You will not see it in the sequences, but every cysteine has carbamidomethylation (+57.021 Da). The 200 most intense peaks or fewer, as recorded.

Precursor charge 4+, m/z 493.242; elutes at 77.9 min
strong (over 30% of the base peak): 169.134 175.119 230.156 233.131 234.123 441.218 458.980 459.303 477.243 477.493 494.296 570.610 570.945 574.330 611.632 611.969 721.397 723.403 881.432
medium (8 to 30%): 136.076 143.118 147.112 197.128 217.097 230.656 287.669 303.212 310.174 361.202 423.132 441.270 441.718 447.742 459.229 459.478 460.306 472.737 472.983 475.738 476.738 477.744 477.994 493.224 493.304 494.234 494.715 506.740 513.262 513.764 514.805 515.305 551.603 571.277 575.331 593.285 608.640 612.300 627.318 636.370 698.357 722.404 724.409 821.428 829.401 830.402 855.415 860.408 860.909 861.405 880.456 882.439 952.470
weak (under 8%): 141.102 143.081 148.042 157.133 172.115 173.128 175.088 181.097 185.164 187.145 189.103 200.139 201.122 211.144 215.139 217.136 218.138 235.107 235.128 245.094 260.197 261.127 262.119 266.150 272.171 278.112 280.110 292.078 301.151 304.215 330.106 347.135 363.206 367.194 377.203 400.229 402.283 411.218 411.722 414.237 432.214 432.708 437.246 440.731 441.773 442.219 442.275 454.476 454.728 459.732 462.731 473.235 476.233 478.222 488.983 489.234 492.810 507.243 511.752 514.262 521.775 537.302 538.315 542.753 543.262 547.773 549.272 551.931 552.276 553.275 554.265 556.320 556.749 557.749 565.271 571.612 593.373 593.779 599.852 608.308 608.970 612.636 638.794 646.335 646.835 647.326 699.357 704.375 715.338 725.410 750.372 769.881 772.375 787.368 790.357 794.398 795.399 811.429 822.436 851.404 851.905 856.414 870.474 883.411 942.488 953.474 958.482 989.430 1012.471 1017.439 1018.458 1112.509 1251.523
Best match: M[Oxidation]LGNGRLEAMCFDGVKR
Estimated confidence: firm
Modifications: oxidation on M1
Elemental formula: C81H136N26O25S3
Calculated monoisotopic mass: 1968.9332 Da
Bond coverage: 12 of 16
Organism: Homo sapiens
Precursor neutral mass: 1968.939 Da
Residues whose order the peaks leave open: G5-A9
Ion assignments:
- 459.303: y4
- 574.330: y5
- 721.397: y6
- 233.131: a2
- 477.243: precursor-CH4SO^4
- 230.156: y4^2
- 570.610: y15^3
- 881.432: y7
- 477.493: precursor-CH4SO^4+i
- 570.945: y15^3+i
- 175.119: y1
- 441.218: y7^2
- 571.277: y15^3+2i
- 722.404: y6+i
- 477.744: precursor-CH4SO^4+2i
- 882.439: y7+i
- 460.306: y4+i
- 303.212: y2
- 575.331: y5+i
- 506.740: y8^2
- 230.656: y4^2+i
- 477.994: precursor-CH4SO^4+3i
- 361.202: y6^2
- 423.132: int. CFD
- 855.415: y15^2
- 441.718: y7^2+i
- 197.128: b2-CH4SO
- 551.603: y14^3
- 287.669: y5^2
- 261.127: b2
- 402.283: y3
- 608.308: y16^3
- 704.375: y6-NH3
- 556.320: y5-H2O
- 507.243: y8^2+i
- 571.612: y15^3+3i
- 1012.471: y8
- 432.214: y7-H2O^2
- 769.881: y13^2
- 292.078: int. MC
- 488.983: precursor-NH3^4
- 442.219: y7^2+2i
- 489.234: precursor-NH3^4+i
- 958.482: b9
- 304.215: y2+i
- 432.708: y7-NH3^2

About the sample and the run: Sample origin: Homo sapiens. Recorded for this sample: strain: HEK293T; material: cells. Enzyme used for proteolysis: trypsin. Which fragmentation method? HCD.